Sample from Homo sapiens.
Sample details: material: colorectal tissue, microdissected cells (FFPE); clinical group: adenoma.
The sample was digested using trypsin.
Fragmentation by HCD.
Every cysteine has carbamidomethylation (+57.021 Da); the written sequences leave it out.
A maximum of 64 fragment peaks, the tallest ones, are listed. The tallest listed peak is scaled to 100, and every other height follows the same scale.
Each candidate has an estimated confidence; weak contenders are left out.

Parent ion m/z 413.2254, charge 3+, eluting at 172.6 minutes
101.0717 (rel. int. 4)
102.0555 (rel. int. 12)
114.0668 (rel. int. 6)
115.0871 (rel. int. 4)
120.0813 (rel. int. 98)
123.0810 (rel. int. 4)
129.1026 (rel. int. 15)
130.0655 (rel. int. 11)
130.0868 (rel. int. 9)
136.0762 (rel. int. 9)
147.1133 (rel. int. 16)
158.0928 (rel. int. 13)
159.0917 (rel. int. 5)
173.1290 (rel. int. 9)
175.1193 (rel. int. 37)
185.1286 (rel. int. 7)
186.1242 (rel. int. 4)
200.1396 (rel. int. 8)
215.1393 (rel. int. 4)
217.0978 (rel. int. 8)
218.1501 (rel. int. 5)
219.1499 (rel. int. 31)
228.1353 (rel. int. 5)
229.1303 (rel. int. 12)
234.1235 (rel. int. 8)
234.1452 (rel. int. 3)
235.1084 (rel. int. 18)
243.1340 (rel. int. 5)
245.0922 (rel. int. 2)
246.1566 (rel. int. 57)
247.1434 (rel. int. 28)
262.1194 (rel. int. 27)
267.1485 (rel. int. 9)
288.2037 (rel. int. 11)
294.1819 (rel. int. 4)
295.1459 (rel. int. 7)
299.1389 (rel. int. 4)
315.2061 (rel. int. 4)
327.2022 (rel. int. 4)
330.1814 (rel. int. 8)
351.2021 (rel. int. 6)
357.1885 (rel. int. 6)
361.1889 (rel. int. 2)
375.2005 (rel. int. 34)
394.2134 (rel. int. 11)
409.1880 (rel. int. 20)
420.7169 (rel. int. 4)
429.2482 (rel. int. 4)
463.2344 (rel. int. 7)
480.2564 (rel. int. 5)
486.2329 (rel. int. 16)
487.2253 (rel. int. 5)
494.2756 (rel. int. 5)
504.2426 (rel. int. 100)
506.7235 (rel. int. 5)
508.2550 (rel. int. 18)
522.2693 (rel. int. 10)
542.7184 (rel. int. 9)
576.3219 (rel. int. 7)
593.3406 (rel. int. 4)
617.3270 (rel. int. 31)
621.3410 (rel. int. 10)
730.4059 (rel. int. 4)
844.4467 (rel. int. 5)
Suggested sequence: VFFNILEEAR
Match confidence: very strong
Modifications: none | Formula: C58H88N14O16 | Intensity explained: 71%
Annotation:
175.1193 → y(1)
246.1566 → y(2)
375.2005 → y(3)
504.2426 → y(4)
617.3270 → y(5)
730.4059 → y(6)
844.4467 → y(7)
247.1434 → b(2)
394.2134 → b(3)
508.2550 → b(4)
621.3410 → b(5)
158.0928 → y(1)-NH3
357.1885 → y(3)-H2O
486.2329 → y(4)-H2O
219.1499 → a(2)
200.1396 → internal NI-CO
215.1393 → internal LE-CO
228.1353 → internal NI
234.1235 → internal FN-CO
243.1340 → internal LE
262.1194 → internal FN
267.1485 → internal FF-CO
295.1459 → internal FF
409.1880 → internal FFN
522.2693 → internal FFNI
102.0555 → immonium E
120.0813 → immonium F